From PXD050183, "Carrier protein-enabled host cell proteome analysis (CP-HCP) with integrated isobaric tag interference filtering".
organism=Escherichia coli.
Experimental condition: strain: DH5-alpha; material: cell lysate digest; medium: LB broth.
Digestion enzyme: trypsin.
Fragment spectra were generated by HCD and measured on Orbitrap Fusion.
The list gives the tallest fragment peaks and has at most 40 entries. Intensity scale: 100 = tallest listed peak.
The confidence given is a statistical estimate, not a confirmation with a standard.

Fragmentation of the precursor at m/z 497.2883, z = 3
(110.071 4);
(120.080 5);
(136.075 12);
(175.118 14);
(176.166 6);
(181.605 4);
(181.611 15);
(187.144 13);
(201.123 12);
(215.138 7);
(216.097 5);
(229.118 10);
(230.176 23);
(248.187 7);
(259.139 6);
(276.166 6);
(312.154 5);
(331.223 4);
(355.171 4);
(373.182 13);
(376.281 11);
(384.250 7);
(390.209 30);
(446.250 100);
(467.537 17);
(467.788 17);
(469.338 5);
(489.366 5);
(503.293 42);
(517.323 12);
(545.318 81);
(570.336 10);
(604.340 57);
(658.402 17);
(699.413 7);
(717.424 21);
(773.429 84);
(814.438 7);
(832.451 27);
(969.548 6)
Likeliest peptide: (+229.16)-TDVLDLTINTR
Assignment confidence: 0.99
Alternatives: none in contention
Modified residues: a TMT 6/10/11-plex tag on the N-terminus | Formula: C61[13C]4H113N16[15N]O22 | Matched intensity: 52% | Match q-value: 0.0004 | Protein match: Membrane protein insertase YidC (yidC, P65625) | Species: Escherichia coli | Measured neutral mass: 1488.843 Da | Order taken from the database: T1-L4
Peaks accounted for: 773.429 is b5; 604.340 is y5; 503.293 is y4; 390.209 is y3; 832.451 is y7; 717.424 is y6; 658.402 is b4; 175.118 is y1; 373.182 is y3-NH3; 187.144 is int LT-CO; 201.123 is int LD-CO; 229.118 is int LD; 814.438 is y7-H2O; 699.413 is y6-H2O; 215.138 is int LT; 276.166 is y2; 259.139 is y2-NH3; 969.548 is b7-H2O; 216.097 is int NT